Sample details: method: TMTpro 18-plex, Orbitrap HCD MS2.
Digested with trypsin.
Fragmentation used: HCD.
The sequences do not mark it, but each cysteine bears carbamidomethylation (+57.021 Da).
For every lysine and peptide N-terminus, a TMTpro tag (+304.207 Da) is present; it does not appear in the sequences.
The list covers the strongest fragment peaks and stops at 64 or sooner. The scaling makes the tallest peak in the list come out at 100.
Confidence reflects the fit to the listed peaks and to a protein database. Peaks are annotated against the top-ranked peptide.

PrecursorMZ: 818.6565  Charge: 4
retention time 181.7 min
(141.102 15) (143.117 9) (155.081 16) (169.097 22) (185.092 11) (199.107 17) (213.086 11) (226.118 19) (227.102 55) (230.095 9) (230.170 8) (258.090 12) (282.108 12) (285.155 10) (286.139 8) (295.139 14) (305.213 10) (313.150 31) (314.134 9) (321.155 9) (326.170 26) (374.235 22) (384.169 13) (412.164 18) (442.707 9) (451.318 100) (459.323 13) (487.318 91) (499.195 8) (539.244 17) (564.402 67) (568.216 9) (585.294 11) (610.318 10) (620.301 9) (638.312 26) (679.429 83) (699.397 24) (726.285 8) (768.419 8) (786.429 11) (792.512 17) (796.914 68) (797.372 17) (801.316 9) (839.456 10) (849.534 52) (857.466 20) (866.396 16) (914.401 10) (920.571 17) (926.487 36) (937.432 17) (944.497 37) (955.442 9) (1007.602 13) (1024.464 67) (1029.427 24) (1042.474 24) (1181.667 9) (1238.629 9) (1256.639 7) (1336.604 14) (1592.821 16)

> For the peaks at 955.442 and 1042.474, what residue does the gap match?
For a gap of 87.032, the match is serine (S), with residue mass 87.032.

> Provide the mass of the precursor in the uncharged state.
Using (m/z − 1.00728) × 4, the mass is 3270.597 Da.

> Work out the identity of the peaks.
451.318 is y1 +K | 564.402 is y2 +L | 679.429 is y3 +D | 792.512 is y4 +L | 849.534 is y5 +G | 920.571 is y6 +A | 1007.602 is y7 +S | 1181.667 is y9 +SS | 1592.821 is y13 | 796.914 is y13++ | 585.294 is b2 +S(+79.97)L | 797.372 is b4 +PD | 955.442 is b6 +SA | 1042.474 is b7 +S | 487.318 is b2-H3PO4 | 699.397 is b4-H3PO4 | 786.429 is b5-H3PO4 | 866.396 is b5-H2O | 857.466 is b6-H3PO4 | 937.432 is b6-H2O | 944.497 is b7-H3PO4 | 1024.464 is b7-H2O | 1256.639 is b11-H3PO4 | 1336.604 is b11-H2O | 141.102 is internal-PA-CO | 155.081 is internal-PG | 169.097 is internal-PA | 185.092 is internal-SP | 199.107 is internal-PE-CO | 213.086 is internal-PD | 226.118 is internal-PAG | 227.102 is internal-PE | 230.095 is internal-PC-CO | 258.090 is internal-PC | 286.139 is internal-GLD | 313.150 is internal-SPAG | 314.134 is internal-SPE | 326.170 is internal-LPD | 412.164 is internal-PGPC | 499.195 is internal-PGPCS | 539.244 is internal-PAGSPE | 305.213 is whole tag

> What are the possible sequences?
S(+79.97)LPDSASPAGSPEVPGPCSSSAGLDLK
Confidence: secure, 99%

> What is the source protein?
Ubiquitin carboxyl-terminal hydrolase MINDY-2 (MINDY2, Q8NBR6), residues 62 to 88.

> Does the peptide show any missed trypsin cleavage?
No.